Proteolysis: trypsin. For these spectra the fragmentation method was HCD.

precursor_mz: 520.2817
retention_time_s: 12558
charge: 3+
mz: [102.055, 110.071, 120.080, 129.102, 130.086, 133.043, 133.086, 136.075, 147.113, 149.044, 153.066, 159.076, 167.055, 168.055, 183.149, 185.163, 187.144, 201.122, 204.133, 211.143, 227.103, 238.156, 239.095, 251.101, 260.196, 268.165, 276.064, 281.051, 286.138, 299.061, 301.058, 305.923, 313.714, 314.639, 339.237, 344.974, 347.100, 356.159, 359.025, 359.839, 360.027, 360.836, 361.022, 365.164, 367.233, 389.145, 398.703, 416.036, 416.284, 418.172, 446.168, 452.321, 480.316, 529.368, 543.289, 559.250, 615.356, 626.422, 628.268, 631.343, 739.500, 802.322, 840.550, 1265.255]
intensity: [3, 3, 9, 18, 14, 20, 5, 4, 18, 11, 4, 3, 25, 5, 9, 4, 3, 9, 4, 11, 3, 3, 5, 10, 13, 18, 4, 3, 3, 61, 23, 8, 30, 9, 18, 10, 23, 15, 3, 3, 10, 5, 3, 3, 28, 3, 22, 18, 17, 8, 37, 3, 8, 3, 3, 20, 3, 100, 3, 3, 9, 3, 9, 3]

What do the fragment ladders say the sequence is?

From precursor m/z 520.2817 and charge 3+, the neutral mass comes to 1557.823 Da.

y-ion ladder, read starting at the C-terminus, from H2O plus a proton (19.018):
y1 147.113: +128.095 = K
y2 260.196: +113.083 = L/I
y? 416.284: +156.088 = possibly R, or G + V (order not shown)
y? 529.368: +113.084 = L/I
y? 626.422: +97.054 = P
y? 739.500: +113.078 = L/I
y? 840.550: +101.050 = T
Final y -> MH+: 718.28 = residues left unassigned

The b series goes from the N-terminus, and its starting value is a proton (1.007):
b2 276.064: +275.057 = possibly C(+57.02) + D (order not shown)
b3 347.100: +71.036 = A
b4 446.168: +99.068 = V
b5 559.250: +113.082 = L/I

Between the cleavages of b 559.250 and y 840.550, by the precursor mass: 160.04 = C(+57.02)

Reading, N- to C-terminus: {275.057}AVLC[Carbamidomethyl]TLPL{156.088}LK (unresolved stretches are given as masses). L = Leu or Ile.

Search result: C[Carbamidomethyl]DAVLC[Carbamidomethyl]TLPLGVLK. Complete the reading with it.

275.057 Da is C[Carbamidomethyl]D, whose residues add up to 275.058.
156.088 Da is GV, whose residues add up to 156.090.
The peptide's calculated mass is 1557.826 Da.

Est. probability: 0.99
Marked peaks:
y1-H2O: 129.102
y1-NH3: 130.086
a1: 133.043
y1: 147.113
internal-LP-CO: 183.149
internal-LP: 211.143
y2: 260.196
internal-PLG: 268.165
b2: 276.064
internal-DAV: 286.138
y6++: 313.714
b3: 347.100
internal-PLGV: 367.233
y4: 416.284
a4: 418.172
b4: 446.168
internal-PLGVL: 480.316
y5: 529.368
b5: 559.250
y6: 626.422
y7: 739.500
b7-H2O: 802.322
y8: 840.550